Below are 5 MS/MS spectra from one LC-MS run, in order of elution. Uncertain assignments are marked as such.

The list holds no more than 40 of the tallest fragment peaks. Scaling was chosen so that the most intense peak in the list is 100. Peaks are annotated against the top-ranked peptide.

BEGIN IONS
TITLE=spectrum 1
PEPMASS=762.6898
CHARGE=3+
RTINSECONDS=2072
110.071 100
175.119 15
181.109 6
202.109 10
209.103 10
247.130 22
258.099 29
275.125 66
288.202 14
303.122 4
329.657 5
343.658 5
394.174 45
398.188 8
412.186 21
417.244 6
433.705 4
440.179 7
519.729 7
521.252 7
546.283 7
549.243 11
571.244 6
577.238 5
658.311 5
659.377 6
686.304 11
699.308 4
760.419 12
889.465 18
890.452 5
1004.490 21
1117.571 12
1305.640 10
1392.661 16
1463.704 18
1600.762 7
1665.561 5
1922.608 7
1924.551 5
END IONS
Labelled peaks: none
Sequence: none found

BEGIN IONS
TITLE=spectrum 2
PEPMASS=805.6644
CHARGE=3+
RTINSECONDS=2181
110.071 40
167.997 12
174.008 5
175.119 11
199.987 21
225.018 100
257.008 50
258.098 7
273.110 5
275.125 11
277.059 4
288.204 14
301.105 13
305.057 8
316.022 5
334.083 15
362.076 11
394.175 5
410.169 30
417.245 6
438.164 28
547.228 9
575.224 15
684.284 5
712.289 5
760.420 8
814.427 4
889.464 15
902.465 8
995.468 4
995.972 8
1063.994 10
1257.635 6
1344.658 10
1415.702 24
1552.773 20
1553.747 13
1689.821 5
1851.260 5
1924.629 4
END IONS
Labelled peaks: none
Sequence: no reliable match

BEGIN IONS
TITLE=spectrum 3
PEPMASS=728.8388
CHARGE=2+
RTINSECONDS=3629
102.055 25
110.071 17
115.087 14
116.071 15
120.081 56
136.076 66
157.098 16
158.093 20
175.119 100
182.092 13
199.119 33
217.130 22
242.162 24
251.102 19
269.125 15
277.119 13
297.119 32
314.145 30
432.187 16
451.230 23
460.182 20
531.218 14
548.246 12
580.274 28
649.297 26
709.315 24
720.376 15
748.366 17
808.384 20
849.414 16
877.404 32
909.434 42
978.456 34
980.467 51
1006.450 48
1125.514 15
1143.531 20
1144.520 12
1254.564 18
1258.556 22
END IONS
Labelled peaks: none
Sequence: none found

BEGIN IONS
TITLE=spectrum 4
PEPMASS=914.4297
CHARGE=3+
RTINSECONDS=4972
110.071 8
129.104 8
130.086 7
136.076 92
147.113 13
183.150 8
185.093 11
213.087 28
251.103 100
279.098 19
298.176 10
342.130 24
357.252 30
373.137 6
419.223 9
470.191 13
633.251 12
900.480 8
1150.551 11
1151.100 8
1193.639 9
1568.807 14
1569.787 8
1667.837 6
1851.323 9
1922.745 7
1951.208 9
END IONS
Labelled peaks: 147.11 [y1 +K], 357.25 [y3 +PL], 900.48 [y8], 1193.64 [y10 +HR], 1568.81 [y13 +EFV], 1150.55 [y19^2], 279.10 [b2 +DY], 129.10 [y1-H2O], 130.09 [y1-NH3], 251.10 [a2], 185.09 [internal PD-CO], 213.09 [internal PD], 342.13 [internal PDE], 373.14 [internal DEQ], 470.19 [internal PDEQ], 633.25 [internal PDEQY], 110.07 [imm H], 136.08 [imm Y]
Sequence: DYYPDEQYVEFVHRPESETPLK - probable, 90%
Matched intensity: 85%; Source protein: Tyrosine-type recombinase/integrase (FQA18_11365, A0A558G9V3); Order taken from the database: D1-Y2, P4-V9, E10-V12, H13-R14, P15-T19, P20-L21

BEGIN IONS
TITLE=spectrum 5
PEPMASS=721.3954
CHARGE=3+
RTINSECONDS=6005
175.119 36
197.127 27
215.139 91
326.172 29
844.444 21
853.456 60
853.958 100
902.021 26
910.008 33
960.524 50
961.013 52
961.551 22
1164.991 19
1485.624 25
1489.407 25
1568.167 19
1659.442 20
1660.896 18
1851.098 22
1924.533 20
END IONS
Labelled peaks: none
Sequence: no reliable match

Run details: The biological source of the sample is Haloferax volcanii. Experimental condition: material: cytoplasmic extract, nickel affinity eluate; extract: His6-tag co-affinity isolation, tryptic digest. Protease for the digest: trypsin. Run on LTQ Orbitrap Velos, fragmented with HCD.